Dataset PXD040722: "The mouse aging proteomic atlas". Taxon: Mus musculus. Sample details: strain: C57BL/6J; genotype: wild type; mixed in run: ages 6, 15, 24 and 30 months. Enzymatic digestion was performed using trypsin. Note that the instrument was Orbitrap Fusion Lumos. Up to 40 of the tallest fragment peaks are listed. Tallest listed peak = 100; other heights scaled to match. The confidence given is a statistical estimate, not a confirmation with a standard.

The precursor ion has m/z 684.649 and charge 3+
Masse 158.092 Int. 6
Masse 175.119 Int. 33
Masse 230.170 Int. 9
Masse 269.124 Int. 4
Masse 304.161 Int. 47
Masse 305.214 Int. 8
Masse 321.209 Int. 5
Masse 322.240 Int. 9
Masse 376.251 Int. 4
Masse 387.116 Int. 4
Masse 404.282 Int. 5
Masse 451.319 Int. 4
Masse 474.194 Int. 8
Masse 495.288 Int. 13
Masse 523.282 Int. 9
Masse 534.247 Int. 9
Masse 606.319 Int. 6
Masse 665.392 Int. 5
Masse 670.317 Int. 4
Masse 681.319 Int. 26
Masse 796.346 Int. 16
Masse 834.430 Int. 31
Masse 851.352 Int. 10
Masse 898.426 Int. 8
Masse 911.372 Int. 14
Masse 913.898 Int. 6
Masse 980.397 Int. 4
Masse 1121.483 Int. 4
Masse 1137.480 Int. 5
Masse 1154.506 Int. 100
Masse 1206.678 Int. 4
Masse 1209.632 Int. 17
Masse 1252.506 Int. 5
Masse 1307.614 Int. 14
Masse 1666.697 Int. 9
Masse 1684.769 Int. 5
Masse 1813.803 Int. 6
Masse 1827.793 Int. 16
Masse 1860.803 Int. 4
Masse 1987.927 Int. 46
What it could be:
* [+304.2071]-W[+31.9898]M[+15.9949]IDSRDDFTEER [highly likely]
Calculated mass: 2050.9227 Da
Matched intensity: 68%
Bonds covered: 9 of 12
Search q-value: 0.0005
Protein: Succinate dehydrogenase [ubiquinone] iron-sulfur subunit, mitochondrial (Sdhb, Q9CQA3)
Location: 220-232
Taxon: Mus musculus
Observed mass: 2050.925 Da
Order taken from the database: I3-D4, S5-R6, T10-E11
Fragment assignments:
Masse 158.092 Int. 6 "y1-NH3+"
Masse 175.119 Int. 33 "y1+"
Masse 230.170 Int. 9 "unknown"
Masse 269.124 Int. 4 "unknown"
Masse 304.161 Int. 47 "y2+"
Masse 305.214 Int. 8 "whole tag"
Masse 321.209 Int. 5 "unknown"
Masse 322.240 Int. 9 "unknown"
Masse 376.251 Int. 4 "unknown"
Masse 387.116 Int. 4 "unknown"
Masse 404.282 Int. 5 "unknown"
Masse 451.319 Int. 4 "unknown"
Masse 474.194 Int. 8 "int(DSRD)"
Masse 495.288 Int. 13 "a1+"
Masse 523.282 Int. 9 "b1+"
Masse 534.247 Int. 9 "y4+"
Masse 606.319 Int. 6 "b2-CH4SO+"
Masse 665.392 Int. 5 "unknown"
Masse 670.317 Int. 4 "b2+"
Masse 681.319 Int. 26 "y5+"
Masse 796.346 Int. 16 "y6+"
Masse 834.430 Int. 31 "b4-CH4SO+"
Masse 851.352 Int. 10 "unknown"
Masse 898.426 Int. 8 "b4+"
Masse 911.372 Int. 14 "y7+"
Masse 913.898 Int. 6 "unknown"
Masse 980.397 Int. 4 "unknown"
Masse 1121.483 Int. 4 "unknown"
Masse 1137.480 Int. 5 "y9-NH3+"
Masse 1154.506 Int. 100 "y9+"
Masse 1206.678 Int. 4 "unknown"
Masse 1209.632 Int. 17 "unknown"
Masse 1252.506 Int. 5 "y10-NH3+"
Masse 1307.614 Int. 14 "b8-CH4SO+"
Masse 1666.697 Int. 9 "unknown"
Masse 1684.769 Int. 5 "b11-CH4SO+"
Masse 1813.803 Int. 6 "unknown"
Masse 1827.793 Int. 16 "unknown"
Masse 1860.803 Int. 4 "b12-NH3+"
Masse 1987.927 Int. 46 "unknown"